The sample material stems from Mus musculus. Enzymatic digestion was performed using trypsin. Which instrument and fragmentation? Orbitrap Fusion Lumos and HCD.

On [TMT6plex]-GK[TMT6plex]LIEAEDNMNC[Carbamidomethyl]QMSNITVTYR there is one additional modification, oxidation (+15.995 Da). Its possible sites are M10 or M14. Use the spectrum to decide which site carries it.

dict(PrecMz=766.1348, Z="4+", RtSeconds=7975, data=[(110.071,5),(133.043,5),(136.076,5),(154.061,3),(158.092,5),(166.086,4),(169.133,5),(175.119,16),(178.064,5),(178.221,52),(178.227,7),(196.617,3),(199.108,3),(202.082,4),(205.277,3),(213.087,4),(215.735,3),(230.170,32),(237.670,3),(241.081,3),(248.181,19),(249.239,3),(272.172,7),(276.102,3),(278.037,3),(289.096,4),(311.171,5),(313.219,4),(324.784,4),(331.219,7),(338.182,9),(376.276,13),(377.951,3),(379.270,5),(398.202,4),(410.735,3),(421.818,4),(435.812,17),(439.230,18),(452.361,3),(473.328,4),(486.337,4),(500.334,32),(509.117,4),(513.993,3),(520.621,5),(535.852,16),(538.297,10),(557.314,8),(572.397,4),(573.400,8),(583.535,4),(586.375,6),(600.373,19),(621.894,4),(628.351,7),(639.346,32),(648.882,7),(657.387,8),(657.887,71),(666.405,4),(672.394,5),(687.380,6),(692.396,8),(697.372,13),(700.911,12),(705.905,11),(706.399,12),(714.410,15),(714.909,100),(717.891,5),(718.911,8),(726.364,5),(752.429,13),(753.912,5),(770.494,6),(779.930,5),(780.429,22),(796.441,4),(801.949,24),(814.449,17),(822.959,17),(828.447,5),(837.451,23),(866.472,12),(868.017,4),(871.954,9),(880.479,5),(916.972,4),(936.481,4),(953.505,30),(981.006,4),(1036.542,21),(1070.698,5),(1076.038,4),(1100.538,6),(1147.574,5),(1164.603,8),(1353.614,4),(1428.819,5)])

Answer: M14 ([TMT6plex]-GK[TMT6plex]LIEAEDNMNC[Carbamidomethyl]QM[Oxidation]SNITVTYR). Checked against b_10++ at 780.429, b_11++ at 837.451 and y_9 at 1100.538: M14 fits, no fit for M10.

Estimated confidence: 0.99
Marked peaks: y_1 at 175.119 | y_2 at 338.182 | y_3 at 439.230 | y_4 at 538.297 | y_5 at 639.346 | y_6 at 752.429 | y_7 at 866.472 | y_8 at 953.505 | y_9 at 1100.538 | b_3++ at 379.270 | b_4++ at 435.812 | b_5++ at 500.334 | b_6 at 1070.698 | b_6++ at 535.852 | b_7++ at 600.373 | b_8++ at 657.887 | b_9 at 1428.819 | b_9++ at 714.909 | b_10++ at 780.429 | b_11++ at 837.451 | y_1-NH3 at 158.092 | y_5-H2O++ at 311.171 | y_8-NH3 at 936.481 | y_9-CH4SO at 1036.542 | y_10-CH4SO at 1164.603 | b_8-H2O++ at 648.882 | b_9-H2O++ at 705.905 | b_9-NH3++ at 706.399 | b_11-H2O++ at 828.447 | internal SN at 202.082 | internal QM[Oxidation] at 276.102 | internal C[Carbamidomethyl]Q at 289.096 | immonium C(cam) at 133.043 | immonium Y at 136.076 | cleaved tag at 230.170